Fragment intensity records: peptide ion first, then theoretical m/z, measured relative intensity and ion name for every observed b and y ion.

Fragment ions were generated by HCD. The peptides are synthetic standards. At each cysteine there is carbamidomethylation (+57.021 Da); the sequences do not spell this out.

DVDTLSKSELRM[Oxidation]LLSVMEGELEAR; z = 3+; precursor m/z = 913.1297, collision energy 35
431.177 = 100 b4
215.103 = 91 b2
246.156 = 83 y2
330.130 = 69 b3
674.347 = 59 y6
1097.564 = 55 y19(2+)
934.430 = 54 y8
803.389 = 51 y7
175.119 = 45 y1
990.000 = 41 y17(2+)
1120.530 = 35 y10
488.283 = 26 y4
881.963 = 23 y15(2+)
1033.498 = 20 y9
1054.048 = 19 y18(2+)
1154.106 = 18 y20(2+)
544.261 = 14 b5
631.293 = 11 b6
1233.614 = 11 y11
752.887 = 11 b13(2+)
809.429 = 10 b14(2+)
946.484 = 10 y16(2+)
1262.143 = 10 y22(2+)
622.828 = 10 b11(2+)
617.325 = 8 y5
696.345 = 8 b12(2+)
375.199 = 8 y3
1088.547 = 7 b10
1204.630 = 7 y21(2+)
902.480 = 6 b16(2+)
852.945 = 5 b15(2+)
846.420 = 5 b8
1032.521 = 4 b18(2+)
467.719 = 2 y8(2+)

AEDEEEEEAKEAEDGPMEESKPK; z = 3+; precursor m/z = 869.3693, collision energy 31
201.087 = 100 b2
244.166 = 81 y2
316.114 = 49 b3
1203.510 = 48 y21(2+)
1002.492 = 43 y9
473.239 = 36 y8(2+)
459.293 = 31 y4
952.433 = 28 y17(2+)
445.157 = 27 b4
1117.519 = 26 y10
717.378 = 26 y6
588.335 = 25 y5
823.391 = 25 y15(2+)
787.872 = 24 y14(2+)
1081.476 = 24 y19(2+)
1317.599 = 24 y12
501.750 = 23 y9(2+)
945.471 = 23 y8
147.113 = 23 y1
1016.954 = 22 y18(2+)
1289.502 = 20 b11
1145.997 = 19 y20(2+)
1446.642 = 17 y13
1160.459 = 16 b10
887.912 = 13 y16(2+)
1246.562 = 13 y11

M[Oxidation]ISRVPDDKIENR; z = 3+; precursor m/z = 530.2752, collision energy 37
531.289 = 100 y4
664.849 = 64 y11(2+)
418.204 = 58 y3
289.162 = 45 y2
659.383 = 27 y5
387.709 = 22 y6(2+)
175.119 = 20 y1
815.408 = 17 b7
721.392 = 16 y12(2+)
774.410 = 15 y6
330.195 = 15 y5(2+)
986.490 = 12 y8
493.749 = 10 y8(2+)
930.435 = 9 b8
889.437 = 8 y7
504.260 = 8 b4
603.328 = 8 b5
252.634 = 5 b4(2+)
261.127 = 5 b2
621.333 = 4 y10(2+)
543.283 = 3 y9(2+)
586.311 = 3 b10(2+)
529.769 = 3 b9(2+)
266.148 = 3 y4(2+)
408.208 = 2 b7(2+)

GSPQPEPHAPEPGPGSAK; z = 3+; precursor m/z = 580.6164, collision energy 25
685.839 = 100 y14(2+)
572.791 = 35 y12(2+)
798.394 = 17 y16(2+)
839.426 = 13 y9
420.217 = 9 y9(2+)
613.330 = 7 y7
370.172 = 6 b4
145.061 = 5 b2
455.735 = 3 y10(2+)
910.463 = 2 y10
749.868 = 2 y15(2+)
742.373 = 1 y8
307.169 = 1 y7(2+)
524.265 = 1 y11(2+)
637.312 = 1 y13(2+)
1144.575 = 1 y12
596.267 = 1 b6
242.114 = 1 b3
147.113 = 1 y1
459.256 = 1 y5
901.416 = 1 b9
218.150 = 1 y2
1370.670 = 1 y14
612.786 = 1 b12(2+)
467.225 = 1 b5
451.212 = 1 b9(2+)
1047.522 = 1 y11
516.278 = 1 y6
830.379 = 1 b8
689.823 = 1 b14(2+)
305.182 = 1 y3
1224.564 = 1 b12
230.132 = 1 y5(2+)

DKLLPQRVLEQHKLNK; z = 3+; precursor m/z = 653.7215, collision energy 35
745.434 = 100 y12(2+)
147.113 = 61 y1
244.129 = 61 b2
357.213 = 57 b3
858.518 = 48 y14(2+)
793.462 = 43 b13(2+)
801.976 = 42 y13(2+)
261.156 = 36 y2
374.240 = 29 y3
502.335 = 18 y4
470.297 = 16 b4
729.415 = 15 b12(2+)
850.004 = 10 b14(2+)
639.394 = 8 y5
896.495 = 5 y7
767.452 = 5 y6
596.856 = 4 b10(2+)
505.293 = 2 y8(2+)
532.335 = 2 b9(2+)

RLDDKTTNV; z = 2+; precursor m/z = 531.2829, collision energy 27
472.743 = 100 b8(2+)
500.246 = 86 b4
830.437 = 73 b7
232.129 = 72 y2
628.341 = 57 b5
729.389 = 53 b6
385.219 = 51 b3
415.722 = 42 b7(2+)
333.177 = 31 y3
677.346 = 28 y6
562.320 = 27 y5
434.225 = 13 y4
270.192 = 9 b2
118.086 = 7 y1
944.480 = 5 b8
905.457 = 5 y8

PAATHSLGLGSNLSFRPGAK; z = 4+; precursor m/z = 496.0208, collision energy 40
762.426 = 100 y7
147.113 = 54 y1
239.624 = 53 b5(2+)
283.140 = 50 b6(2+)
675.394 = 36 y6
240.134 = 35 b3
169.097 = 35 b2
372.224 = 32 y4
368.193 = 30 b8(2+)
875.510 = 25 y8
478.241 = 21 b5
496.762 = 20 b11(2+)
735.378 = 14 b8
528.325 = 13 y5
1133.606 = 13 y11
565.273 = 12 b6
652.359 = 12 y13(2+)
989.553 = 11 y9
275.171 = 9 y3
341.182 = 8 b4
381.716 = 8 y7(2+)
424.735 = 7 b9(2+)
218.150 = 7 y2
339.682 = 6 b7(2+)
581.316 = 6 y17(3+)
438.259 = 5 y8(2+)

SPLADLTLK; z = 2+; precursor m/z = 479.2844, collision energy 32
660.393 = 100 y6
773.477 = 81 y7
435.768 = 78 y8(2+)
185.092 = 47 b2
589.356 = 27 y5
474.329 = 20 y4
147.113 = 17 y1
361.245 = 16 y3
260.197 = 15 y2
298.176 = 14 b3
870.529 = 5 y8
369.213 = 4 b4
484.240 = 3 b5
387.242 = 2 y7(2+)
597.324 = 1 b6
698.372 = 1 b7

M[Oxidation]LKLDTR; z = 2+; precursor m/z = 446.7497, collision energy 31
276.167 = 100 y2
632.373 = 32 y5
504.278 = 27 y4
617.333 = 22 b5
391.194 = 10 y3
316.690 = 9 y5(2+)
175.119 = 8 y1
745.457 = 7 y6
261.127 = 5 b2
373.232 = 3 y6(2+)
502.306 = 2 b4
389.222 = 2 b3
252.642 = 1 y4(2+)

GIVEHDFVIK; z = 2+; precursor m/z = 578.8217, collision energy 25
493.769 = 100 y8(2+)
887.462 = 40 y7
758.420 = 35 y6
897.446 = 33 b8
986.531 = 30 y8
147.113 = 30 y1
171.113 = 27 b2
1010.531 = 21 b9
270.181 = 19 b3
260.197 = 17 y2
444.235 = 15 y7(2+)
621.361 = 14 y5
379.713 = 11 y6(2+)
506.334 = 10 y4
651.310 = 9 b6
798.378 = 8 b7
536.283 = 6 b5
550.311 = 5 y9(2+)
399.224 = 5 b4
359.265 = 3 y3
449.227 = 2 b8(2+)
399.693 = 1 b7(2+)
505.769 = 1 b9(2+)

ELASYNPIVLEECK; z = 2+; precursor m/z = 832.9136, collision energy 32
987.515 = 100 b9
987.518 = 100 y8
678.309 = 54 b6
678.313 = 54 y5
243.134 = 50 b2
777.381 = 41 y6
1101.561 = 33 y9
307.143 = 30 y2
565.229 = 25 y4
436.186 = 22 y3
147.113 = 15 y1
1351.656 = 14 y11
1264.624 = 13 y10
1422.693 = 11 y12
890.465 = 10 y7
314.171 = 10 b3
494.263 = 7 y8(2+)
401.203 = 5 b4

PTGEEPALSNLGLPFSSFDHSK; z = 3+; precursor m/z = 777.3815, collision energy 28
526.246 = 100 y9(2+)
1051.484 = 89 y9
1166.569 = 23 b12
996.463 = 18 b10
514.214 = 17 b5
1221.590 = 15 y11
807.363 = 15 y7
795.388 = 13 b8
682.304 = 13 b7
1279.653 = 10 b13
908.965 = 9 y17(2+)
954.432 = 9 y8
371.204 = 8 y3
582.788 = 7 y10(2+)
720.331 = 5 y6
199.108 = 5 b2
882.420 = 5 b9
385.172 = 5 b4
1066.518 = 5 y20(2+)
611.299 = 4 y11(2+)
486.231 = 3 y4
234.145 = 3 y2
1164.568 = 3 y10
633.299 = 3 y5
1109.547 = 2 b11
1117.042 = 2 y21(2+)
667.841 = 2 y12(2+)
1334.674 = 1 y12
973.486 = 1 y18(2+)
147.113 = 1 y1
256.129 = 1 b3
477.719 = 1 y8(2+)
724.862 = 1 y13(2+)
1448.717 = 1 y13
404.185 = 1 y7(2+)
824.920 = 1 y15(2+)
1535.749 = 1 y14